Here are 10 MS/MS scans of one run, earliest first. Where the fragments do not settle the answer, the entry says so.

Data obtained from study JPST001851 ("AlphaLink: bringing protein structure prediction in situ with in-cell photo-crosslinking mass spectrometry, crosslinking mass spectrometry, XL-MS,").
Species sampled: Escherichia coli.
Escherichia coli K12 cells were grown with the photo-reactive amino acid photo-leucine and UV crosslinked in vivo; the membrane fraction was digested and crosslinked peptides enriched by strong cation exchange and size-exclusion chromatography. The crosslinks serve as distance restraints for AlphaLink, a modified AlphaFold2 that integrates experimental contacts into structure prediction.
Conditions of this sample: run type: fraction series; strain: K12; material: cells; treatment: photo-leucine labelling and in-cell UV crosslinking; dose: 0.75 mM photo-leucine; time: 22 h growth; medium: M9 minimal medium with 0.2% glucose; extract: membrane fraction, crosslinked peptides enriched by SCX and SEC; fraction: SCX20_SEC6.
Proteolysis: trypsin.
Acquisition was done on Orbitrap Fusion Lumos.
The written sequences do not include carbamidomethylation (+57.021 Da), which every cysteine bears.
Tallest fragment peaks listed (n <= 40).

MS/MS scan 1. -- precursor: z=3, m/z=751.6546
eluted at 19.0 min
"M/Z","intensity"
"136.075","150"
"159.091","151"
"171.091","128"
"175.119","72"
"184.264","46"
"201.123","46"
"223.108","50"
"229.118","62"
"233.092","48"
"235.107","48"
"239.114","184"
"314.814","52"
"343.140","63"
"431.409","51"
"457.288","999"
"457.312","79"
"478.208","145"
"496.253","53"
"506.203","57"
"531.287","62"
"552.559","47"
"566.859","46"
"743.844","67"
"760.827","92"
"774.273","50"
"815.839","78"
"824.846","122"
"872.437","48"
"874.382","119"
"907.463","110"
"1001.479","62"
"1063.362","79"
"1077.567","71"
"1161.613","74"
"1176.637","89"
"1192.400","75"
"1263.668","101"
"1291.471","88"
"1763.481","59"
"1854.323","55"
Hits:
1. NPDAACLDCHKPDTEGMHGK	55%
Peak labels:
  874.382 y8

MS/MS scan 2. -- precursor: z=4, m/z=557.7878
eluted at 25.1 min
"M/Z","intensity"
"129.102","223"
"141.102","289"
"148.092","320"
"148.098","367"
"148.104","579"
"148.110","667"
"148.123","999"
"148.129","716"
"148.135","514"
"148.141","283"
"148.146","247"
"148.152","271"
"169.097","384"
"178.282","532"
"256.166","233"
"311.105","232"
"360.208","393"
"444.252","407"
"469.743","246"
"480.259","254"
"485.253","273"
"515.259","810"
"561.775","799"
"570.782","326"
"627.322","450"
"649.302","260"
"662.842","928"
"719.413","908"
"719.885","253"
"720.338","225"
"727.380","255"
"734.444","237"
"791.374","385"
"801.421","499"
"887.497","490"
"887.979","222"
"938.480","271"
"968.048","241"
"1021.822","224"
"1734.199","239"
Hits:
1. SVGDEIITDKAEVLMFYAAR	50%
Peak labels:
  480.259 y4
  627.322 y5
  801.421 b15^2
  169.097 b2-18
  727.380 b14-17^2

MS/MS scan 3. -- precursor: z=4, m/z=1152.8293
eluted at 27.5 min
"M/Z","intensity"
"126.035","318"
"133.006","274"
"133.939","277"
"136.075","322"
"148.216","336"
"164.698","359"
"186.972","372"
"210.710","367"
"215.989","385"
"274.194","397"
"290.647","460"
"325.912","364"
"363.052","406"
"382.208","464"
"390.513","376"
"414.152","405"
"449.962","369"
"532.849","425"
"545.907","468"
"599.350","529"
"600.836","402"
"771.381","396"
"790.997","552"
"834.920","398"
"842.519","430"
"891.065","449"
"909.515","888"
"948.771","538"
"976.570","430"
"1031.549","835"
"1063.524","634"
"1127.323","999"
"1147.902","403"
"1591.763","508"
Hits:
1. QLALIIKRCLPMVLTGSGMLCTTANAEEYYFDPIM(ox)LETTK	30%
Peak labels:
  1063.524 y9
  976.570 b18^2
  136.075 Imm-Y

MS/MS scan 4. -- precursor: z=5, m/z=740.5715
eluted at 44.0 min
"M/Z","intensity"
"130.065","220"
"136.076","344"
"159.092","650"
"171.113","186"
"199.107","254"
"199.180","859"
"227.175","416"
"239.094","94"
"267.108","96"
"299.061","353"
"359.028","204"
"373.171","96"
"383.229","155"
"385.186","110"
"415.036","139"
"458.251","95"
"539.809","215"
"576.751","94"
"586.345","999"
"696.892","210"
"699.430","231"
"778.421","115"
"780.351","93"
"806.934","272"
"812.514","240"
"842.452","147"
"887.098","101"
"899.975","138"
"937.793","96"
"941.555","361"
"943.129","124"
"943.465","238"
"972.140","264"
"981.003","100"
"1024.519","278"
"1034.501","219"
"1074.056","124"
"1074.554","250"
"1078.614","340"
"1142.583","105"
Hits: unknown

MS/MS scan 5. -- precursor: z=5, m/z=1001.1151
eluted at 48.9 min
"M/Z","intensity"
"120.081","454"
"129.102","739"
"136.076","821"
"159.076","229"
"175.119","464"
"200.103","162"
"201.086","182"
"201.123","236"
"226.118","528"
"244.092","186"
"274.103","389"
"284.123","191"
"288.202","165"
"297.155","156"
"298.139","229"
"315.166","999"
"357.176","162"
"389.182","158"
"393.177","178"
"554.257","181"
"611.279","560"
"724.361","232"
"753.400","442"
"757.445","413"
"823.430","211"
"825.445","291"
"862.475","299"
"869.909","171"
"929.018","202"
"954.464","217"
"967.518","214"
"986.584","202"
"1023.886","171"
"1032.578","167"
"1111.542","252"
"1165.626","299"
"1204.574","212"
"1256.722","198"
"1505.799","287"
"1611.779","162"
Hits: unidentified

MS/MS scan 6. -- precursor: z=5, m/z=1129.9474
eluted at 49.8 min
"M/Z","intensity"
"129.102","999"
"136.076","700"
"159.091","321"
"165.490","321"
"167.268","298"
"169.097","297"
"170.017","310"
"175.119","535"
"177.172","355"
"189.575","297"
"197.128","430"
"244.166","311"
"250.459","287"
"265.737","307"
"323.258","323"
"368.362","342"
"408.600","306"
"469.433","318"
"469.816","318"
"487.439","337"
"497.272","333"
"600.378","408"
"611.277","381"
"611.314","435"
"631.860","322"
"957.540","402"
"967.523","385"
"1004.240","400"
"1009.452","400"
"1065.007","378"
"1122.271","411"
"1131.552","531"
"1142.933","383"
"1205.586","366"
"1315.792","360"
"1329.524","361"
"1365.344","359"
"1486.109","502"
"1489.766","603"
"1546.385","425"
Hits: none found

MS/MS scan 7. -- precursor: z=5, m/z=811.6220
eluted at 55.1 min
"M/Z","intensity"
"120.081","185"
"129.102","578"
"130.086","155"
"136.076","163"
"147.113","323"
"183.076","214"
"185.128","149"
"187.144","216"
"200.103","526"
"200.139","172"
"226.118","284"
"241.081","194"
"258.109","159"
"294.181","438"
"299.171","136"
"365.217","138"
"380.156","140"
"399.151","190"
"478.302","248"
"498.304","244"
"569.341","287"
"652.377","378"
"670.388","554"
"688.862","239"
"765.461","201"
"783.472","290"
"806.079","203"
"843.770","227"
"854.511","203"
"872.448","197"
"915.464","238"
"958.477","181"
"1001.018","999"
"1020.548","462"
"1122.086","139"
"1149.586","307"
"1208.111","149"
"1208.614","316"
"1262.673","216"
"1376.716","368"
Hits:
1. AKNALATIAQAQEESLGDNKPADDLLNLEGVDRDLAFK	99%
Peak labels:
  147.113 y1
  294.181 y2
  365.217 y3
  478.302 y4
  1020.548 y9
  1149.586 y10
  1262.673 y11
  1376.716 y12
  688.862 y12^2
  1001.018 y18^2
  1122.086 y20^2
  1208.111 y22^2
  872.448 y24^3
  915.464 y25^3
  958.477 y26^3
  200.139 b2
  498.304 b5
  569.341 b6
  670.388 b7
  783.472 b8
  854.511 b9
  129.102 y1-18
  130.086 y1-17
  652.377 b7-18
  765.461 b8-18
  185.128 internal AL
  200.103 internal AQ
  258.109 internal QE
  299.171 internal NAL
  399.151 internal PADD
  120.081 Imm-F
  1208.614 y22^2 isotope

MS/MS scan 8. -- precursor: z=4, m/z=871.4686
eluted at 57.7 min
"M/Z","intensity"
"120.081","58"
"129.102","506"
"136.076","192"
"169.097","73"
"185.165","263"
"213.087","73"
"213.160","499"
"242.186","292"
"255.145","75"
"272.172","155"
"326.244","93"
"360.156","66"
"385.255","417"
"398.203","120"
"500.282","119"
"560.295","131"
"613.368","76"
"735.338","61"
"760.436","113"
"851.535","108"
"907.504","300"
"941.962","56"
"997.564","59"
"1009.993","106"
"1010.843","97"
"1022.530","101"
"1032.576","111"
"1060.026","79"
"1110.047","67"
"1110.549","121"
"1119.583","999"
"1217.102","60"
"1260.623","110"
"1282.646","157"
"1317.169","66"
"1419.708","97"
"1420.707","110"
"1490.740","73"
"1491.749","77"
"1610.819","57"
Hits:
1. VLLKPATQLSNVTVHDLYAHYPDFFIDIPR	99%
Peak labels:
  272.172 y2
  385.255 y3
  500.282 y4
  613.368 y5
  760.436 y6
  907.504 y7
  1022.530 y8
  1119.583 y9
  560.295 y9^2
  1282.646 y10
  1419.708 y11
  1490.740 y12
  1009.993 y16^2
  1110.047 y18^2
  213.160 b2
  326.244 b3
  851.535 b8
  1032.576 b19^2
  255.145 y2-17
  185.165 a2
  169.097 internal PA
  213.087 internal PD
  242.186 internal LK
  360.156 internal PDF
  398.203 internal PATQ
  735.338 internal PDFFID
  120.081 Imm-F
  136.076 Imm-Y
  1110.549 y18^2 isotope
  1420.707 y11 isotope
  1491.749 y12 isotope

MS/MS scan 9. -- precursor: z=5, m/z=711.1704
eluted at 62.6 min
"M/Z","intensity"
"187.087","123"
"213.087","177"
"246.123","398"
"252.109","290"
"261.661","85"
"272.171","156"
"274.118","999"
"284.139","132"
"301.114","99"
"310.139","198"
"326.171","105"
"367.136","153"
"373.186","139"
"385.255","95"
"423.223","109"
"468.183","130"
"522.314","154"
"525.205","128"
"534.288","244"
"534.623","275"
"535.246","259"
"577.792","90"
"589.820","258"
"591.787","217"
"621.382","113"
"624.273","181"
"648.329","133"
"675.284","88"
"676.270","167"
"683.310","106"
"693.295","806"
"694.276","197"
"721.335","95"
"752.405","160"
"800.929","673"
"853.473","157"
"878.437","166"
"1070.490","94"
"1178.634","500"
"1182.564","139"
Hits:
1. SWVPWPHVHAEDIILGNPPDIPEVTMVHLPR	90%
Peak labels:
  272.171 y2
  385.255 y3
  522.314 y4
  261.661 y4^2
  621.382 y5
  853.473 y7
  1178.634 y10
  589.820 y10^2
  752.405 y13^2
  800.929 y14^2
  534.288 y14^3
  274.118 b2
  373.186 b3
  721.335 b12^2
  246.123 a2
  213.087 internal PD
  284.139 internal PW
  310.139 internal PPD
  326.171 internal PDI
  423.223 internal PPDI
  534.623 y14^3 isotope

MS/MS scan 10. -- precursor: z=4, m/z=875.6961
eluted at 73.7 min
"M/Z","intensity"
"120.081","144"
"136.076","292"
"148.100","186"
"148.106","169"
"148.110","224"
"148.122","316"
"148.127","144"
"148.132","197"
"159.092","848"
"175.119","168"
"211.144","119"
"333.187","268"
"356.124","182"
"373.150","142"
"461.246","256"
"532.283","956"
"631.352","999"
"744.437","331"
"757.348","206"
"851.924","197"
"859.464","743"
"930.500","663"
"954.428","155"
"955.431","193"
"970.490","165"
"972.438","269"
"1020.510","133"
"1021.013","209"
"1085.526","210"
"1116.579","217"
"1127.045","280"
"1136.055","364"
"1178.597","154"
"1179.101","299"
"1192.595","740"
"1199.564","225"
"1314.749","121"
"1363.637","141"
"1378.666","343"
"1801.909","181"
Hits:
1. VTIPVHPIIRPRGGDFCYSDGEFAAILEDVR	45%
Peak labels:
  175.119 y1
  631.352 y5
  744.437 b7
  1378.666 b25^2
  120.081 Imm-F
  136.076 Imm-Y